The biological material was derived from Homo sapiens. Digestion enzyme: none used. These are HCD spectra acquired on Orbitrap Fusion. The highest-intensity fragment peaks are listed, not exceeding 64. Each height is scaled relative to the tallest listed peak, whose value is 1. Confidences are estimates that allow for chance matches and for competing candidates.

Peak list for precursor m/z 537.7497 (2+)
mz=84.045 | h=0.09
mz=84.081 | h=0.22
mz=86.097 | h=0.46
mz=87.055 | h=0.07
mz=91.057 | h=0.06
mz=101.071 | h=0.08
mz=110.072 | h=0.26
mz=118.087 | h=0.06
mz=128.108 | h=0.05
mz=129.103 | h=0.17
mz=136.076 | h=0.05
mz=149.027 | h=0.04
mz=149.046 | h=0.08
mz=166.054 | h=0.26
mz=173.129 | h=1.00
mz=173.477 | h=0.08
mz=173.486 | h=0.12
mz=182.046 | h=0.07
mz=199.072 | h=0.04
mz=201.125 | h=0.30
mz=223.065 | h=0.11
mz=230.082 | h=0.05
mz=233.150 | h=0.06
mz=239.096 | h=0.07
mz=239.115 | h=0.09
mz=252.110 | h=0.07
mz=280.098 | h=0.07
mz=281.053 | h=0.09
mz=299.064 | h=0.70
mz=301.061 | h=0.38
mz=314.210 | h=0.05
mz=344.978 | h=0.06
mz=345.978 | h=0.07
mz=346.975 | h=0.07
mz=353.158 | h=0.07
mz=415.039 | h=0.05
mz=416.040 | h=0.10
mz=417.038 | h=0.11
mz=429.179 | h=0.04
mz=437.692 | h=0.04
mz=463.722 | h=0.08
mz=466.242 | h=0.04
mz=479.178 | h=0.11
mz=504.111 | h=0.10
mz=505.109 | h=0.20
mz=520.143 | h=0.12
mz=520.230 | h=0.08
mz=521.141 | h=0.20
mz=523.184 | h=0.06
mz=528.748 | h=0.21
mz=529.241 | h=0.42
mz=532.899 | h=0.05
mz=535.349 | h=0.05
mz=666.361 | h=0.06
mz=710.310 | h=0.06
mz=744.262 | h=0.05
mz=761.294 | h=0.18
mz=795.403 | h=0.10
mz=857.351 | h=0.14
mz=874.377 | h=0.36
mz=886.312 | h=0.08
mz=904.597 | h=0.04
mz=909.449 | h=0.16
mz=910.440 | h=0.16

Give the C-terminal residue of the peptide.
M, methionine.

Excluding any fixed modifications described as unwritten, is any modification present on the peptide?
Yep: oxidation on M9.

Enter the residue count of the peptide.
9 residues in total.

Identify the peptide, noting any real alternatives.
SLLTHNENM[Oxidation] - almost certain

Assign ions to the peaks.
imm. E-H2O 84.045, imm. L/I 86.097, imm. N 87.055, imm. H 110.072, y1 166.054, a2 173.129, b2 201.125, TH internal 239.115, HN internal 252.110, y2 280.098, b3 314.210, THN internal 353.158, y7-NH3²⁺ 429.179, y7²⁺ 437.692, LTHN internal 466.242, y4 523.184, precursor-H2O²⁺ 528.748, precursor-NH3²⁺ 529.241, b6 666.361, y6-NH3 744.262, y6 761.294, b7 795.403, y7-NH3 857.351, y7 874.377, b8 909.449

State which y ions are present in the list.
y1, y2, y4, y6 and y7.